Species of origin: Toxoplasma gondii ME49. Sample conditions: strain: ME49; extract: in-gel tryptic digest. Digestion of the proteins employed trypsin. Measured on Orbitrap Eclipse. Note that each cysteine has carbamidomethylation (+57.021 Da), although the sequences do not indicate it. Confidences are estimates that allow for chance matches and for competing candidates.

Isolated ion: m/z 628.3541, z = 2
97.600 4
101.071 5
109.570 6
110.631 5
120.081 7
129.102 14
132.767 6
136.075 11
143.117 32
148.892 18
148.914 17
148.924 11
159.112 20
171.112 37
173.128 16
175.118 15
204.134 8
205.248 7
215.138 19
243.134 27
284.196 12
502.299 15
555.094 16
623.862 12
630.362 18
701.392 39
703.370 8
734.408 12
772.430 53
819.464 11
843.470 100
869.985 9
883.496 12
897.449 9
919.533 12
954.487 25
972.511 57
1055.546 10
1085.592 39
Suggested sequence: AVLEAAANDLIR
Posterior probability: 0.99
Mods: none; Molecular formula: C54H94N16O18; Calculated mass: 1254.6932 Da; Error: +0.4 ppm; Share of listed intensity explained: 57%; Bonds covered: 6 of 11; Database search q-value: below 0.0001; Observed mass: 1254.694 Da; Stretches of unproven order: A1-V2, A7-I11
Peak assignments: a2+ (143.12), b2+ (171.11), y1+ (175.12), internal-LE-CO (215.14), internal-LE (243.13), b3+ (284.20), y6+ (701.39), y7+ (772.43), y8+ (843.47), y9+ (972.51), y10+ (1085.59)